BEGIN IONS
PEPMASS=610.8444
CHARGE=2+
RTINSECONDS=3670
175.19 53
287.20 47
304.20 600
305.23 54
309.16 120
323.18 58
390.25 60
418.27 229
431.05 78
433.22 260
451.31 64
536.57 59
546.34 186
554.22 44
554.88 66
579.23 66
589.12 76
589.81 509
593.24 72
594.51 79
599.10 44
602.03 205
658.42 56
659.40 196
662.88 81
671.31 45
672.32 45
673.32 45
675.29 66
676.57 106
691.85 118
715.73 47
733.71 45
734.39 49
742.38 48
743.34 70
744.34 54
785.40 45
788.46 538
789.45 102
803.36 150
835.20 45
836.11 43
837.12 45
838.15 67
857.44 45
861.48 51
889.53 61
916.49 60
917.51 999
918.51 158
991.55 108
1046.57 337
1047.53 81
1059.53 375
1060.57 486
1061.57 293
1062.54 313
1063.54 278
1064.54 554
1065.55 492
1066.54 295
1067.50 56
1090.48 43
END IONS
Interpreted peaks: 175.19 = y1 +R, 304.20 = y2 +E, 433.22 = y3 +E, 675.29 = y5 +LE, 803.36 = y6 +Q, 418.27 = b1 +[TMTpro]-L, 546.34 = b2 +Q, 659.40 = b3 +L, 788.46 = b4 +E, 917.51 = b5 +E, 1046.57 = b6 +E, 287.20 = y2-17, 785.40 = y6-18, 390.25 = a1, 889.53 = a5, 602.03 = p-18^2+, 789.45 = b4 13C, 918.51 = b5 13C, 1047.53 = b6 13C
Peptide candidates:
#1 [TMTpro]-LQLEEER, moderate, 80%
Precursor neutral mass: 1219.674 Da

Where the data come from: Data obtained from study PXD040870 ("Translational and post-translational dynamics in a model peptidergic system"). The sample was obtained from Rattus norvegicus. Experimental condition: strain: Sprague Dawley; material: supraoptic nucleus (neuronal cell bodies); group: treatments mixed within TMT plex: control and 48 h water deprivation; fraction: 12. Peptides were generated by digestion with trypsin. Mass spectrometer Orbitrap Fusion Lumos, fragmentation CID. Fragment m/z values are accurate only to about 0.5.